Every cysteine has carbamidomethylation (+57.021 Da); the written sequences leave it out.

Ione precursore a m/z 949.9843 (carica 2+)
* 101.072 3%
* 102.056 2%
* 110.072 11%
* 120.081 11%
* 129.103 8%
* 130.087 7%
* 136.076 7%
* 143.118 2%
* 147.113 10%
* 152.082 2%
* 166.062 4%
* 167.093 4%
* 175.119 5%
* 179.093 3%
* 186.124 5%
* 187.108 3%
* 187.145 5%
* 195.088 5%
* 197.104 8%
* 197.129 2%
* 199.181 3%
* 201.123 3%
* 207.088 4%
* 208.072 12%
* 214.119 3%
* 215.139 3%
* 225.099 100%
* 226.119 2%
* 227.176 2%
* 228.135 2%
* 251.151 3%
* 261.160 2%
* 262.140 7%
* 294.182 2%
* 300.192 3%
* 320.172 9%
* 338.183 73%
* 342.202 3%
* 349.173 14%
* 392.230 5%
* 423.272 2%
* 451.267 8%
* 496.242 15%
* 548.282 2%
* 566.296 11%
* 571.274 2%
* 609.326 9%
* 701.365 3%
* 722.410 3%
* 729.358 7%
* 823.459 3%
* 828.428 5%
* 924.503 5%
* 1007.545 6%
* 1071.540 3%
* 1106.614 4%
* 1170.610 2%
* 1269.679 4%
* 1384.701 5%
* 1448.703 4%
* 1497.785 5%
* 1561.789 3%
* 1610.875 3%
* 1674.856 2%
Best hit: SHLLDYVM(+15.99)TTLLFSDK, 99%
Formula: C86H135N19O27S; Precursor mass error: +2.4 ppm; Explained intensity: 85%; Backbone bonds with an ion: 14 of 15; Protein match: Pachytene checkpoint protein 2 homolog (TRIP13, Q15645); Protein positions: 147-162
Peak annotations:
* 147.113 = y1+
* 262.140 = y2+
* 349.173 = y3+
* 496.242 = y4+
* 609.326 = y5+
* 722.410 = y6+
* 823.459 = y7+
* 924.503 = y8+
* 1071.540 = y9+
* 1170.610 = y10+
* 1448.703 = y12+
* 1561.789 = y13+
* 1674.856 = y14+
* 225.099 = b2+
* 338.183 = b3+
* 451.267 = b4+
* 566.296 = b5+
* 729.358 = b6+
* 828.428 = b7+
* 129.103 = y1-H2O+
* 130.087 = y1-NH3+
* 1007.545 = y9-CH4SO+
* 1106.614 = y10-CH4SO+
* 1269.679 = y11-CH4SO+
* 1384.701 = y12-CH4SO+
* 1497.785 = y13-CH4SO+
* 1610.875 = y14-CH4SO+
* 207.088 = b2-H2O+
* 320.172 = b3-H2O+
* 548.282 = b5-H2O+
* 197.104 = a2+
* 423.272 = a4+
* 701.365 = a6+
* 187.145 = internal-TL-CO
* 197.129 = internal-TL-H2O
* 199.181 = internal-LL-CO
* 215.139 = internal-TL
* 227.176 = internal-LL
* 251.151 = internal-HL
* 261.160 = internal-LF
* 342.202 = internal-LLD
* 110.072 = imm. H
* 120.081 = imm. F
* 136.076 = imm. Y

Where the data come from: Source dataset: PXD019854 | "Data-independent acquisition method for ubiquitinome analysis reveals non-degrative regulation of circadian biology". This sample is of Homo sapiens origin. Conditions of this sample: strain: U2OS; material: cells; treatment: MG132 (proteasome inhibitor); dose: 10 µM; time: 4 h; medium: DMEM with 10% fetal bovine serum; extract: diGly (K-ε-GG) antibody enrichment; fraction: pool P2. Cleavage enzyme: trypsin. Precursors were fragmented using HCD; instrument: Q Exactive.